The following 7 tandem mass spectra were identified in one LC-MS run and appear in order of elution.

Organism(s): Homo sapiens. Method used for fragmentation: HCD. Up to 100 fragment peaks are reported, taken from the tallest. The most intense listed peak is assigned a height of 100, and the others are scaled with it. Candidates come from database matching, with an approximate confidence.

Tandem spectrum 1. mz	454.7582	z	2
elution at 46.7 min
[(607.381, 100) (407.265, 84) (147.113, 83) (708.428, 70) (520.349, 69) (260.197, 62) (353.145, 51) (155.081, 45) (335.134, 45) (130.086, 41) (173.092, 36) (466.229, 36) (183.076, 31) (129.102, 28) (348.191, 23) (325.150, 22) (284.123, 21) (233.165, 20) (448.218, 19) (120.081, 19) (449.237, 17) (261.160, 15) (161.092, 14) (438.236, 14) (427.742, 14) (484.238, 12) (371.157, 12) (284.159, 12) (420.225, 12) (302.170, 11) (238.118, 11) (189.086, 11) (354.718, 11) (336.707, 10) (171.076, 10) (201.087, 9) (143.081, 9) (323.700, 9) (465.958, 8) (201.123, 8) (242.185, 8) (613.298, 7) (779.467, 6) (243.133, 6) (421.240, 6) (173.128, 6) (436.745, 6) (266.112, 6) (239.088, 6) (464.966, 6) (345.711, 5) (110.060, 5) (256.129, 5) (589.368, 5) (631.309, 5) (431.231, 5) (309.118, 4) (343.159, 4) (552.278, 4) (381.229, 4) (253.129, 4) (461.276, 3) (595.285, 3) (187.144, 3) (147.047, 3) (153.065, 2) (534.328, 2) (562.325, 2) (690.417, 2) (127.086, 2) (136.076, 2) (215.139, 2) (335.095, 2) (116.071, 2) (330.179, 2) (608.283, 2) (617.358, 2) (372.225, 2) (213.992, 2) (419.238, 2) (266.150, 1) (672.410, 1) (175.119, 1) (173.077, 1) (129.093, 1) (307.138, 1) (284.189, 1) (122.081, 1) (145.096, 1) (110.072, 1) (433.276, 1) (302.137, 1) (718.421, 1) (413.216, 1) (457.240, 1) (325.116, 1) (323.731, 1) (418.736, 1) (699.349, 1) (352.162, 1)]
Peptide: EATSLFIK
Est. probability: 99%
Alternatives: none close
Ion assignments:
* 607.381 = y5+
* 407.265 = y3+
* 147.113 = y1+
* 708.428 = y6+
* 520.349 = y4+
* 260.197 = y2+
* 130.086 = y1-NH3+
* 173.092 = a2+
* 183.076 = b2-H2O+
* 129.102 = y1-H2O+
* 348.191 = int(SLF)
* 284.123 = b3-H2O+
* 233.165 = int(LF-CO)
* 120.081 = imm(F)
* 449.237 = int(TSLF)
* 261.160 = int(LF)
* 161.092 = int(TS-CO)
* 484.238 = b5-H2O+
* 371.157 = b4-H2O+
* 284.159 = int(TSL-H2O)
* 302.170 = int(TSL)
* 189.086 = int(TS)
* 354.718 = y6++
* 171.076 = int(TS-H2O)
* 201.087 = b2+
* 201.123 = int(SL)
* 242.185 = y2-H2O+
* 779.467 = y7+
* 173.128 = int(SL-CO)
* 345.711 = y6-H2O++
* 589.368 = y5-H2O+
* 631.309 = b6-H2O+
* 381.229 = y7-H2O++
* 461.276 = int(SLFI)
* 690.417 = y6-H2O+
* 330.179 = int(SLF-H2O)
* 302.137 = b3+

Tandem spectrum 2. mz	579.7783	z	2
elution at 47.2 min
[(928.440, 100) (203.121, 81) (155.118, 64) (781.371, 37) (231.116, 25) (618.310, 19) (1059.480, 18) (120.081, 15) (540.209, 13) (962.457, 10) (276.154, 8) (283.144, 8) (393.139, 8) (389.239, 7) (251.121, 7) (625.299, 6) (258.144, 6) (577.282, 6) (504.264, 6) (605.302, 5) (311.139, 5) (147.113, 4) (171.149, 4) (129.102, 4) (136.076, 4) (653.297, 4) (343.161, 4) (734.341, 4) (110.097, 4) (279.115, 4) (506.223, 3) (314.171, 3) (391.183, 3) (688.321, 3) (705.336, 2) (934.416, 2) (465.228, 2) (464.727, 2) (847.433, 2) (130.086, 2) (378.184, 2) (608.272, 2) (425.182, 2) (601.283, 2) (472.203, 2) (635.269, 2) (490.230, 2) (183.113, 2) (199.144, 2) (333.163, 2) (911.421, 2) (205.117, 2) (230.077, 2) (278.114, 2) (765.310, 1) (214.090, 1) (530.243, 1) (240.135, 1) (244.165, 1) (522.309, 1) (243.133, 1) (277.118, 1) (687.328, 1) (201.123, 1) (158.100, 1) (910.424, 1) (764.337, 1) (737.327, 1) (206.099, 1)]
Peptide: VMFYNDIEK
Est. probability: 99%
Alternatives: none close
Ion assignments:
* 928.440 = y7+
* 203.121 = a2+
* 781.371 = y6+
* 231.116 = b2+
* 618.310 = y5+
* 1059.480 = y8+
* 120.081 = imm(F)
* 540.209 = int(FYND)
* 276.154 = y2+
* 283.144 = int(FY-CO)
* 393.139 = int(YND)
* 389.239 = y3+
* 251.121 = int(MF-CO)
* 258.144 = y2-H2O+
* 504.264 = y4+
* 311.139 = int(FY)
* 147.113 = y1+
* 129.102 = y1-H2O+
* 136.076 = imm(Y)
* 343.161 = int(NDI)
* 279.115 = int(MF)
* 506.223 = int(YNDI)
* 465.228 = y7++ M+1
* 464.727 = y7++
* 130.086 = y1-NH3+
* 378.184 = b3+
* 425.182 = int(FYN)
* 601.283 = y5-NH3+
* 472.203 = int(NDIE)
* 911.421 = y7-NH3+
* 230.077 = int(ND)
* 278.114 = int(YN)
* 530.243 = y8++
* 243.133 = int(IE)
* 910.424 = y7-H2O+

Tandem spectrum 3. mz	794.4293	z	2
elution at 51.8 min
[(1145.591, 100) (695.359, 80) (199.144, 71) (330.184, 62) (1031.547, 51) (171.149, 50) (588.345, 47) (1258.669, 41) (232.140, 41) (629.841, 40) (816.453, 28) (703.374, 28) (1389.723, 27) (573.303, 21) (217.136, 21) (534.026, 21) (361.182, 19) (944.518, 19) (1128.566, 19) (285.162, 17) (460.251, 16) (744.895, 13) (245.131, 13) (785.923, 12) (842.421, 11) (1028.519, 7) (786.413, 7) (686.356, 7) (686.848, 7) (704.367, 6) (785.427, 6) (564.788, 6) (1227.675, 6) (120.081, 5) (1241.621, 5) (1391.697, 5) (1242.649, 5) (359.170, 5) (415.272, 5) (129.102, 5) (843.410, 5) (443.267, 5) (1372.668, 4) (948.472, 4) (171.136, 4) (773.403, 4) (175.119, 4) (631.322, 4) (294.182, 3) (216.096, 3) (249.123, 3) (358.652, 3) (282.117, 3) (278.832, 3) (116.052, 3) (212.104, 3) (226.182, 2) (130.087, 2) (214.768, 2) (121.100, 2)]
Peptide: VVMINSQLDKVEGR
Est. probability: 99%
Alternatives: none close
Ion assignments:
* 1145.591 = y10+
* 695.359 = y12++
* 199.144 = b2+
* 330.184 = b3+
* 1031.547 = y9+
* 171.149 = a2+
* 588.345 = y5+
* 1258.669 = y11+
* 232.140 = y2+
* 629.841 = y11++
* 816.453 = y7+
* 703.374 = y6+
* 1389.723 = y12+
* 573.303 = y10++
* 217.136 = int(MI-CO)
* 361.182 = y3+
* 944.518 = y8+
* 1128.566 = y10-NH3+
* 460.251 = y4+
* 744.895 = y13++
* 245.131 = int(MI)
* 785.923 = precursor-NH3++
* 686.848 = y12-NH3++
* 785.427 = precursor-H2O++
* 564.788 = y10-NH3++
* 1227.675 = b11+
* 415.272 = a4+
* 443.267 = b4+
* 175.119 = y1+
* 216.096 = int(SQ)

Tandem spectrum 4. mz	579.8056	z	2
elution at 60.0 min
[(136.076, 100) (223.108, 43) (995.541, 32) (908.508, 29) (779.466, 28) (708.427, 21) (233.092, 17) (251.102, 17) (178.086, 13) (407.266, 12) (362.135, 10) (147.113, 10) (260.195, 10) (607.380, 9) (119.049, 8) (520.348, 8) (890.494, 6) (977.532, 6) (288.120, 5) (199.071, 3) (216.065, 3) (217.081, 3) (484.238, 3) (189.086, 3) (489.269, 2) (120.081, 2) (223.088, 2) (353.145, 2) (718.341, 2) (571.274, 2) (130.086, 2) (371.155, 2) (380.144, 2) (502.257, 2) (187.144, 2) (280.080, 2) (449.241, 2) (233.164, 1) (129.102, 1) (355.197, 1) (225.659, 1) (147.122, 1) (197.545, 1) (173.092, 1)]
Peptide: YSEATSLFIK
Est. probability: 99%
Alternatives: none close
Ion assignments:
* 136.076 = imm(Y)
* 223.108 = a2+
* 995.541 = y9+
* 908.508 = y8+
* 779.466 = y7+
* 708.427 = y6+
* 233.092 = b2-H2O+
* 251.102 = b2+
* 407.266 = y3+
* 362.135 = b3-H2O+
* 147.113 = y1+
* 260.195 = y2+
* 607.380 = y5+
* 520.348 = y4+
* 890.494 = y8-H2O+
* 977.532 = y9-H2O+
* 288.120 = int(SEA)
* 199.071 = int(SE-H2O)
* 217.081 = int(SE)
* 189.086 = int(TS)
* 489.269 = y9-H2O++
* 120.081 = imm(F)
* 130.086 = y1-NH3+
* 380.144 = b3+
* 449.241 = int(TSLF)
* 129.102 = y1-H2O+
* 173.092 = int(AT)

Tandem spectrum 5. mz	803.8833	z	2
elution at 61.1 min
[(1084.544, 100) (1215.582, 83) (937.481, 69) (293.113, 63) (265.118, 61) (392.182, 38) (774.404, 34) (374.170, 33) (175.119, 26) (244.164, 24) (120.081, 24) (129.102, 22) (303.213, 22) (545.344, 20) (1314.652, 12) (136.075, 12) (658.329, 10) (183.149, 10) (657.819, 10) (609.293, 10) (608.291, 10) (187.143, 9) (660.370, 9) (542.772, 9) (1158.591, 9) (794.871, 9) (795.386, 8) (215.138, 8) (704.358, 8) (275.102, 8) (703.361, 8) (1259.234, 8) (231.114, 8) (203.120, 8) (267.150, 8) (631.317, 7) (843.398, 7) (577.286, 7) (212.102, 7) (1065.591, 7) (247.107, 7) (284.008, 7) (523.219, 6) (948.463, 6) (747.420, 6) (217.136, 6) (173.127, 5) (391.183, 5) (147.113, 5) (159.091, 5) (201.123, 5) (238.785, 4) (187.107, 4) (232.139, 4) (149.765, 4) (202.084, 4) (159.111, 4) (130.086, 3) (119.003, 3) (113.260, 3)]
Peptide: EYVMFYNDIEKR
Est. probability: 99%
Alternatives: none close
Ion assignments:
* 1084.544 = y8+
* 1215.582 = y9+
* 937.481 = y7+
* 293.113 = b2+
* 265.118 = a2+
* 392.182 = b3+
* 774.404 = y6+
* 374.170 = b3-H2O+
* 175.119 = y1+
* 120.081 = imm(F)
* 303.213 = y2+
* 545.344 = y4+
* 1314.652 = y10+
* 136.075 = imm(Y)
* 657.819 = y10++
* 608.291 = y9++
* 660.370 = y5+
* 542.772 = y8++
* 794.871 = precursor-H2O++
* 275.102 = b2-H2O+
* 231.114 = int(VM)
* 203.120 = int(VM-CO)
* 523.219 = b4+

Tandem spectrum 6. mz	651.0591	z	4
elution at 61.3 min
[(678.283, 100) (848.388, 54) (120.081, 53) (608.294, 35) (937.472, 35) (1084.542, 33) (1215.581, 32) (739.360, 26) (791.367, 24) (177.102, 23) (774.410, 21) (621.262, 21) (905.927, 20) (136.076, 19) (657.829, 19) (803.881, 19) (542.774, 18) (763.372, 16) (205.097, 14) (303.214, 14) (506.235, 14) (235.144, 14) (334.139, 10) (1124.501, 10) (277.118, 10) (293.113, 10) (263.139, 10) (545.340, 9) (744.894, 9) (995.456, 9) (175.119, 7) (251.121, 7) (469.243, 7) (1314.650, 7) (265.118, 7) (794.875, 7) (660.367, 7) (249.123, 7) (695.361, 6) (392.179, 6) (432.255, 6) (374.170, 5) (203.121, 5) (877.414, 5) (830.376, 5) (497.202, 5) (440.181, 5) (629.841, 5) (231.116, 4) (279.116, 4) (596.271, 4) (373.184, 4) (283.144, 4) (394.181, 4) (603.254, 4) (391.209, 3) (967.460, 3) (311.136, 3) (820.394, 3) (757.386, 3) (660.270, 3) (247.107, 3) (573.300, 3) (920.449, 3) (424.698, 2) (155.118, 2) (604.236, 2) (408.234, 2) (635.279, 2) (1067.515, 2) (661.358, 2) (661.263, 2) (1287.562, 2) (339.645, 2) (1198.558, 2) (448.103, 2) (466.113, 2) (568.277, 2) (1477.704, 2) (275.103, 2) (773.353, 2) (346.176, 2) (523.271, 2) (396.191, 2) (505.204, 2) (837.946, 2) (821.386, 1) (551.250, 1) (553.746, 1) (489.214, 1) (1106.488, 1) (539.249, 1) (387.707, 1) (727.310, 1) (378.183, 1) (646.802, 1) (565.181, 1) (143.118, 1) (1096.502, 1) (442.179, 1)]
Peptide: RSFDDGLGFEYVMFYNDIEKR
Est. probability: 99%
Alternatives: none close
Ion assignments:
* 678.283 = b6+
* 848.388 = b8+
* 120.081 = imm(F)
* 608.294 = y9++
* 937.472 = y7+
* 1084.542 = y8+
* 1215.581 = y9+
* 739.360 = y11++
* 791.367 = b7+
* 177.102 = int(GF-CO)
* 774.410 = y6+
* 621.262 = b5+
* 905.927 = y14++
* 136.076 = imm(Y)
* 657.829 = y10++
* 803.881 = y12++
* 542.774 = y8++
* 763.372 = a7+
* 205.097 = int(GF)
* 303.214 = y2+
* 506.235 = b4+
* 235.144 = int(YV-CO)
* 334.139 = int(GFE)
* 1124.501 = b10+
* 277.118 = int(FE)
* 293.113 = int(EY)
* 263.139 = int(YV)
* 545.340 = y4+
* 995.456 = b9+
* 175.119 = y1+
* 251.121 = int(MF-CO)
* 469.243 = y7++
* 1314.650 = y10+
* 265.118 = int(EY-CO)
* 794.875 = y12-H2O++
* 660.367 = y5+
* 249.123 = int(FE-CO)
* 392.179 = int(EYV)
* 432.255 = y3+
* 374.170 = int(EYV-H2O)
* 203.121 = int(VM-CO)
* 877.414 = y13++
* 830.376 = b8-H2O+
* 497.202 = int(GFEY)
* 440.181 = int(FEY)
* 231.116 = int(VM)
* 279.116 = int(MF)
* 394.181 = int(YVM)
* 603.254 = b5-H2O+
* 391.209 = b3+
* 967.460 = a9+
* 311.136 = b5++
* 820.394 = a8+
* 757.386 = y6-NH3+
* 660.270 = b6-H2O+
* 920.449 = y7-NH3+
* 424.698 = b8++
* 604.236 = b5-NH3+
* 635.279 = b11-H2O++
* 1067.515 = y8-NH3+
* 661.263 = b6-NH3+
* 1287.562 = b11+
* 339.645 = b6++
* 1198.558 = y9-NH3+
* 1477.704 = y11+
* 275.103 = int(EY-H2O)
* 773.353 = b7-H2O+
* 396.191 = b7++
* 553.746 = b10-H2O++
* 489.214 = b4-NH3+
* 1106.488 = b10-H2O+
* 539.249 = int(FEYV)
* 387.707 = y6++
* 378.183 = int(VMF)
* 646.802 = precursor-NH3++++
* 1096.502 = a10+
* 442.179 = int(MFY)

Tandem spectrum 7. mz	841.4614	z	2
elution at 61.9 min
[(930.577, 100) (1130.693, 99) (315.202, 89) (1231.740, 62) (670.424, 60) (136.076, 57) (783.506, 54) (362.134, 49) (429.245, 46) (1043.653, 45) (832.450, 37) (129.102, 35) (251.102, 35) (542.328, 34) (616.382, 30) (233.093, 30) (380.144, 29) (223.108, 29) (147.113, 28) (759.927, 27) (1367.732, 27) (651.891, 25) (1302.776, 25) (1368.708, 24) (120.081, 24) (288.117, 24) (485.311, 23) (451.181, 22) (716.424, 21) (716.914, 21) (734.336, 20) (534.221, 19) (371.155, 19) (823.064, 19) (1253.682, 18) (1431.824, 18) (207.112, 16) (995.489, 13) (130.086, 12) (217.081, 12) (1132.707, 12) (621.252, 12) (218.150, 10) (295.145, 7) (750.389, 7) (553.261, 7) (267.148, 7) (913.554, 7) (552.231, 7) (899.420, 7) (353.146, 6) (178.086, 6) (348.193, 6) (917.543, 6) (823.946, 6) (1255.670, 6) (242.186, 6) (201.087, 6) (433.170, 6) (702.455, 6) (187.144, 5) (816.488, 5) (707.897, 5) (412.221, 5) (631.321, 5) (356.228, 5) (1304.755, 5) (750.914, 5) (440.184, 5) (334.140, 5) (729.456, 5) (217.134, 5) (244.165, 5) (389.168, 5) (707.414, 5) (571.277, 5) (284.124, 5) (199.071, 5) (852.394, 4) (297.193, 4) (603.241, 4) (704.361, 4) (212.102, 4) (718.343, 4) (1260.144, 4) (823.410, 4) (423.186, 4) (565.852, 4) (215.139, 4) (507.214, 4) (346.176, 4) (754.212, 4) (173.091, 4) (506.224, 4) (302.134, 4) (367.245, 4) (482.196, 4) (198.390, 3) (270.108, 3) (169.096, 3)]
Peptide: YSEATSLFIKLNPAK
Est. probability: 99%
Alternatives: none close
Ion assignments:
* 930.577 = y8+
* 1130.693 = y10+
* 315.202 = y3+
* 1231.740 = y11+
* 670.424 = y6+
* 136.076 = imm(Y)
* 783.506 = y7+
* 362.134 = b3-H2O+
* 429.245 = y4+
* 1043.653 = y9+
* 832.450 = precursor-H2O++
* 129.102 = y1-H2O+
* 251.102 = b2+
* 542.328 = y5+
* 616.382 = y11++
* 233.093 = b2-H2O+
* 380.144 = b3+
* 223.108 = a2+
* 147.113 = y1+
* 759.927 = y14++
* 1367.732 = b12+
* 651.891 = y12++
* 1302.776 = y12+
* 120.081 = imm(F)
* 288.117 = int(SEA)
* 451.181 = b4+
* 716.424 = y13++
* 734.336 = b7-H2O+
* 534.221 = b5-H2O+
* 1253.682 = b11+
* 1431.824 = y13+
* 130.086 = y1-NH3+
* 217.081 = int(SE)
* 621.252 = b6-H2O+
* 218.150 = y2+
* 913.554 = y8-NH3+
* 552.231 = b5+
* 899.420 = b8+
* 348.193 = int(SLF)
* 242.186 = int(IK)
* 201.087 = int(EA)
* 433.170 = b4-H2O+
* 707.897 = y13-NH3++
* 412.221 = y4-NH3+
* 356.228 = int(KLN)
* 750.914 = y14-H2O++
* 389.168 = int(SEAT)
* 707.414 = y13-H2O++
* 284.124 = int(EAT-H2O)
* 199.071 = int(SE-H2O)
* 297.193 = y3-H2O+
* 212.102 = int(NP)
* 423.186 = a4+
* 565.852 = y10++
* 173.091 = int(AT)
* 302.134 = int(EAT)
* 270.108 = int(SEA-H2O)
* 169.096 = int(PA)